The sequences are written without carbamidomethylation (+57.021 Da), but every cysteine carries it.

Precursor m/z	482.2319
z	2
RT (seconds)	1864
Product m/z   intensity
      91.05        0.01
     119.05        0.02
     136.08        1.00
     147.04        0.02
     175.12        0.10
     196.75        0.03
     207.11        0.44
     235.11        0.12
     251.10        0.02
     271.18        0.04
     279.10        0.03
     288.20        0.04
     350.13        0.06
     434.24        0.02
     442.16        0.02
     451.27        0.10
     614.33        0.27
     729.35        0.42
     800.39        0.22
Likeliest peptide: YADYYLR
Confidence: confident
Alternatives: none
Calculated monoisotopic mass: 962.4498 Da
Precursor error: -0.6 ppm
Intensity explained: 97%
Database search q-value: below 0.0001
Protein: protein disulfide-isomerase (SMACR_02589, A0A8S8ZYZ5)
Location: 250-256
Protein's organism: Sordaria macrospora
Neutral mass: 962.449 Da
Residues whose order the peaks leave open: none
Assigned peaks:
- immonium Y, 136.08
- y(1), 175.12
- a(2), 207.11
- b(2), 235.11
- int. DY-CO, 251.10
- y(2)-NH3, 271.18
- int. DY, 279.10
- y(2), 288.20
- b(3), 350.13
- y(3)-NH3, 434.24
- int. DYY, 442.16
- y(3), 451.27
- y(4), 614.33
- y(5), 729.35
- y(6), 800.39

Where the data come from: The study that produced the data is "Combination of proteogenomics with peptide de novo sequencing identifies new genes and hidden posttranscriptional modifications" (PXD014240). Taxon: Sordaria macrospora. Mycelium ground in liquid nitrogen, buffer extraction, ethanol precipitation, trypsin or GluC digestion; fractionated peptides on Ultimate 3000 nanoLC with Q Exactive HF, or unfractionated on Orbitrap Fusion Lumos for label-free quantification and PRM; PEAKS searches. For digestion, trypsin was used.